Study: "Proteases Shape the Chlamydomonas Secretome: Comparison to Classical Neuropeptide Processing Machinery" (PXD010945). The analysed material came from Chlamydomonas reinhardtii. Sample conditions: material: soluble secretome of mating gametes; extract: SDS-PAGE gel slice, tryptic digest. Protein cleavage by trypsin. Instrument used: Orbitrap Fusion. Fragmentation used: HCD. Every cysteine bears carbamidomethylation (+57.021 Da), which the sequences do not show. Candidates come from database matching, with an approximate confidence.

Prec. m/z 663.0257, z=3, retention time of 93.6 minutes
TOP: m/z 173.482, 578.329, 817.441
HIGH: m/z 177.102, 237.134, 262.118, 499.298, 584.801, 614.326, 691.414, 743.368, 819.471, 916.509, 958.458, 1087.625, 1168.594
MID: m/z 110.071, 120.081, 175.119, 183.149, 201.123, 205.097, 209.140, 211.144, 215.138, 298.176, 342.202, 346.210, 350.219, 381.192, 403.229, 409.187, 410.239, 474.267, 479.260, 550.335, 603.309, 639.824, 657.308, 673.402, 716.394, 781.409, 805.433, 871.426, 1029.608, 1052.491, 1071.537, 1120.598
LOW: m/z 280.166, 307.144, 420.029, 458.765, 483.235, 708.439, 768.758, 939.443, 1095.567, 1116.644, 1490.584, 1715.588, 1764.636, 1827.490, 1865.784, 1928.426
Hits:
* HVLEVLQPLSQEN(+0.98)GGPLR (99%)
Mods: deamidation on N13 | Chemical formula: C87H143N25O28 | Calculated mass: 1986.0534 Da | Precursor error: +0.9 ppm | Matched intensity: 52% | Cleavages seen: 13 of 17 | Neutral mass: 1986.055 Da | Order taken from the database: H1-V2, G14-L17
Assignments:
- imm. H, 110.071
- y1, 175.119
- int(PL-CO), 183.149
- int(LS), 201.123
- a2, 209.140
- int(PL), 211.144
- b2, 237.134
- int(PLS-H2O), 280.166
- int(PLS), 298.176
- int(VLE), 342.202
- b6^2, 346.210
- b3, 350.219
- b7^2, 410.239
- b8^2, 458.765
- b4, 479.260
- y5, 499.298
- a5, 550.335
- b5, 578.329
- y11^2, 584.801
- y6, 614.326
- y12-H2O^2, 639.824
- b6-H2O, 673.402
- b6, 691.414
- y7, 743.368
- b7, 819.471
- y8, 871.426
- y9, 958.458
- b9, 1029.608
- y10, 1071.537
- b10, 1116.644
- y11, 1168.594